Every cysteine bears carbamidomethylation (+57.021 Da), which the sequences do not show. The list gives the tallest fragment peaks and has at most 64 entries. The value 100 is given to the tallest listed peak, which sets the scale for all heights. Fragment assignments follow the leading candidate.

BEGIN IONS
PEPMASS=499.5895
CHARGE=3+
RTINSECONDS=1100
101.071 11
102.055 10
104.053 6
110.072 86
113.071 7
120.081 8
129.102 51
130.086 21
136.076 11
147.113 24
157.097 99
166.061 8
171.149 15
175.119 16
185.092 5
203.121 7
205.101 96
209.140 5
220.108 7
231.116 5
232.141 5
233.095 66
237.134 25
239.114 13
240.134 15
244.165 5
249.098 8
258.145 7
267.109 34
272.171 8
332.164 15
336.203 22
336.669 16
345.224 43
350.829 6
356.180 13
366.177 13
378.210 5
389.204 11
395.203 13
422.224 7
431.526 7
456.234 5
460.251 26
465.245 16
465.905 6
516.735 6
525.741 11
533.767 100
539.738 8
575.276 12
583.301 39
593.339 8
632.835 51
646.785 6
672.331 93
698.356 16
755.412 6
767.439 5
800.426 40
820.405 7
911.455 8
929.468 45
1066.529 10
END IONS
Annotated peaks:
- imm E, 102.055
- imm M, 104.053
- imm H, 110.072
- y(1), 175.119
- int. MV-CO, 203.121
- a(2), 205.101
- int. VH-CO, 209.140
- int. MV, 231.116
- y(2), 232.141
- b(2), 233.095
- int. VH, 237.134
- int. HE-CO, 239.114
- int. EK-H2O, 240.134
- int. HE-H2O, 249.098
- int. EK, 258.145
- int. HE, 267.109
- b(3), 332.164
- int. VVH, 336.203
- y(6)++, 336.669
- y(3), 345.224
- int. VHE, 366.177
- y(10)+++, 389.204
- int. HEK, 395.203
- y(11)+++, 422.224
- y(8)-H2O++, 456.234
- y(4), 460.251
- int. VVHE, 465.245
- y(12)+++, 465.905
- y(9)++, 533.767
- y(5), 575.276
- y(10)++, 583.301
- y(11)++, 632.835
- y(6), 672.331
- y(12)++, 698.356
- y(7), 800.426
- y(8)-H2O, 911.455
- y(8), 929.468
- y(9), 1066.529
Rank 1: TMVVHEKPDDLGR
Confidence: very strong, 99%
Lower-ranked matches: nothing close
Chemical formula: C63H105N19O21S; Backbone bonds with an ion: 12 of 12; Measured neutral mass: 1495.747 Da

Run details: Protease: trypsin. Which instrument? Q Exactive HF-X.